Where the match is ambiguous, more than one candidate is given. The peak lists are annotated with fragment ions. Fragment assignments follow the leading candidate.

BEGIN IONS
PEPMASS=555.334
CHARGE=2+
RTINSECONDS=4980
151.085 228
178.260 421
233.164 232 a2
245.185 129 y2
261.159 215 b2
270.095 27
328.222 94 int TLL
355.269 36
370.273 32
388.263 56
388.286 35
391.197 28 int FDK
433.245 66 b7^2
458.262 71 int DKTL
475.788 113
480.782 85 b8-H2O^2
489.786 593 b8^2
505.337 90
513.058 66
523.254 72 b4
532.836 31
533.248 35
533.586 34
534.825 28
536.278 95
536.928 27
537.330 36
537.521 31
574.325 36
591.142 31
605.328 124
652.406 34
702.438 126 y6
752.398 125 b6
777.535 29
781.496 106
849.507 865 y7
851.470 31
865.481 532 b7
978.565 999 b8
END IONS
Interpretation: FLFDKTLLI
Certainty: 0.98
Also possible: nothing close
Calculated monoisotopic mass: 1108.6532 Da; Cleavages seen: 6 of 8; Source protein: Pleckstrin homology domain-containing family G member 3 (PLEKHG3, A1L390); Location: 321-329; Observed mass: 1108.653 Da; Residues the ladder does not order: F1-L2, K5-T6

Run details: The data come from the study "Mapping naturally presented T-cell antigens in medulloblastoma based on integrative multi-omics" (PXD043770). Species of origin: Homo sapiens. The sample: material: brain tumor tissue; clinical group: medulloblastoma; extract: HLA class I immunoprecipitation (W6/32). The experiment did not involve protease digestion of the sample. MS/MS on Orbitrap Fusion Lumos, fragmentation by CID.